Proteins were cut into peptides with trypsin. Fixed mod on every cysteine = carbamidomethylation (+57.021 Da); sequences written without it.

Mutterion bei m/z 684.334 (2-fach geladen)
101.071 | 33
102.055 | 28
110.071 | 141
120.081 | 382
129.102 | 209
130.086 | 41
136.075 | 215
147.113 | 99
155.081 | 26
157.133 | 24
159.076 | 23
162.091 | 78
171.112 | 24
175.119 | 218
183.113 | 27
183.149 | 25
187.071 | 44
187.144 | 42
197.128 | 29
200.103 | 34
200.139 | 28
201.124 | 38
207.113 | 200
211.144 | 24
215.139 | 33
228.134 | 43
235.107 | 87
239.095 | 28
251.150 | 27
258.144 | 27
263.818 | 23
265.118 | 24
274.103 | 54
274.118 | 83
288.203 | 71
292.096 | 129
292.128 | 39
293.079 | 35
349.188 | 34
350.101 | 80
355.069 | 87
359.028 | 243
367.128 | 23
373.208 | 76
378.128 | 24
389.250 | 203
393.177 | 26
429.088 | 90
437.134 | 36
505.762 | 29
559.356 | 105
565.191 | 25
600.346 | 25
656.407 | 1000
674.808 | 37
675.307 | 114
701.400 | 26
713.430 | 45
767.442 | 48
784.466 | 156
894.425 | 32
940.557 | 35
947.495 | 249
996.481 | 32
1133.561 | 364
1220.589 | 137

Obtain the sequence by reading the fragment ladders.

The precursor appears at m/z 684.334 with charge 2+; its neutral mass is 1366.653 Da.

From a start of water plus a proton (19.018), the y ions read from the C-terminal end:
y1 175.119: +156.101 = R
y2 288.203: +113.084 = L/I
y3 389.250: +101.047 = T
y5 559.356: +170.106 = a gap that could be A + V, or G + L/I
y6 656.407: +97.051 = P
y7 784.466: +128.059 = Q
y8 947.495: +163.029 = M(+31.99)
y 1133.561: +186.066 = a gap that could be W, or A + D, or E + G
y 1220.589: +87.028 = S
Gap from the last y ion to MH+: 147.07 = F

The b ions, taken from the N-terminus, build up from a proton (1.007):
b2 235.107: +234.100 = a gap that could be A + Y, or F + S, or H + P
b3 292.128: +57.021 = G

The complement of y 947.495 lies 129.04 from b 292.128: E

Together the steps give FSGEM[Dioxidation]QP{170.106}TLR, with each open stretch written as its mass. L stands for leucine or isoleucine, which have the same mass.

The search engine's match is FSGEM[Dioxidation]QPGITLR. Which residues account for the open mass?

Gap 170.106 -> GI (170.106)
Calculated mass 1366.655 Da; observed 1366.653 Da.

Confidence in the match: strong, 90%
Peak labels:
101.071 immonium Q
102.055 immonium E
120.081 immonium F
155.081 int PG
159.076 int GE-CO
171.112 int GI
175.119 y1
187.071 int GE
187.144 int IT-CO
197.128 int IT-H2O
207.113 a2
215.139 int IT
235.107 b2
274.103 int SGE
274.118 b3-H2O
288.203 y2
292.096 int M[Dioxidation]Q
292.128 b3
293.079 int EM[Dioxidation]
350.101 int GEM[Dioxidation]
389.250 y3
437.134 int SGEM[Dioxidation]
559.356 y5
656.407 y6
767.442 y7-NH3
784.466 y7
947.495 y8
1133.561 y10
1220.589 y11